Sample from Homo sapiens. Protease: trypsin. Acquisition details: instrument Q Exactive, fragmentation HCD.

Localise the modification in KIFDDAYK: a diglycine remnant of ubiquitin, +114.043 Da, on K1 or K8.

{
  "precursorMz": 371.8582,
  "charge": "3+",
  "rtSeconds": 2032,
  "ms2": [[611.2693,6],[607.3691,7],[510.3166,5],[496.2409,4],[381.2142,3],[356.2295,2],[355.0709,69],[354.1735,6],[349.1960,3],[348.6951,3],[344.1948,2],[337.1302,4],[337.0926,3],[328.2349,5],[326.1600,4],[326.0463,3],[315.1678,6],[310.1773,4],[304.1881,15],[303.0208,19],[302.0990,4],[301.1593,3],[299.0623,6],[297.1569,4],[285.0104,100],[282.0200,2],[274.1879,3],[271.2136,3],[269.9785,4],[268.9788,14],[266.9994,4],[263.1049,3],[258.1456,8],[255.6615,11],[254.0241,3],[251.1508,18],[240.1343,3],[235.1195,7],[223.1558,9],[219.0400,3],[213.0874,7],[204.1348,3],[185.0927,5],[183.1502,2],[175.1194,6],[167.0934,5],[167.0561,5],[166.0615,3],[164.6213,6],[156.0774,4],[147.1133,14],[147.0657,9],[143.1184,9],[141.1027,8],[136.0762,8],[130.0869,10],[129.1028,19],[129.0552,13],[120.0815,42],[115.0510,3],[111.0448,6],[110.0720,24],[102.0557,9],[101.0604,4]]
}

Supporting ion data: y1 at 147.1133, y2 at 310.1773 and y5 at 611.2693. Fit: K1, not K8. With the modification at K1, the peptide reads K(gg)IFDDAYK.

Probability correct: 99%
What each peak is: 120.0815: F immonium, 129.1028: y1-18, 130.0869: y1-17, 136.0762: Y immonium, 147.1133: y1, 310.1773: y2, 328.2349: a2, 356.2295: b2, 381.2142: y3, 496.2409: y4, 611.2693: y5